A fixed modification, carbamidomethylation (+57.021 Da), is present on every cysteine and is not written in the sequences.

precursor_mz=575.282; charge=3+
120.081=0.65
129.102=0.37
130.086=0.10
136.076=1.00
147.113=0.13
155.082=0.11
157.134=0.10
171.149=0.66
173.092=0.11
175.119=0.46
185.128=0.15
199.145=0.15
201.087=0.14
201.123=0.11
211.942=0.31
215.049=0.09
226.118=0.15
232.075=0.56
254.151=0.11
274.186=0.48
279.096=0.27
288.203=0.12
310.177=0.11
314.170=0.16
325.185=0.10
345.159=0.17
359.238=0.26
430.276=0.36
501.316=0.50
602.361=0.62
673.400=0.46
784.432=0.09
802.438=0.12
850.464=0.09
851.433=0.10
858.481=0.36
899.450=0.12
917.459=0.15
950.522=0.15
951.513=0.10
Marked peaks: {"y1": 175.119, "y2": 288.203, "y3": 359.238, "y4": 430.276, "y5": 501.316, "y6": 602.361, "y7": 673.400, "y8": 802.438, "y9": 917.459, "b2": 232.075, "b3": 345.159, "y8-H2O": 784.432, "y9-H2O": 899.450, "internal AT-H2O": 155.082, "internal IA-CO": 157.134, "internal AT": 173.092, "internal IA": 185.128, "internal AE": 201.087, "internal YD": 279.096, "internal IAE": 314.170, "immonium Y": 136.076}
First choice: ACIAEVYDEATAAAIR
Est. probability: 99%
Formula: C73H118N20O26S
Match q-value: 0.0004
Measured neutral mass: 1722.824 Da

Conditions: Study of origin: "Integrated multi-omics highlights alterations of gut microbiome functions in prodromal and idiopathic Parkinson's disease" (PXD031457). Protein digestion was performed with trypsin. Spectra from Q Exactive HF.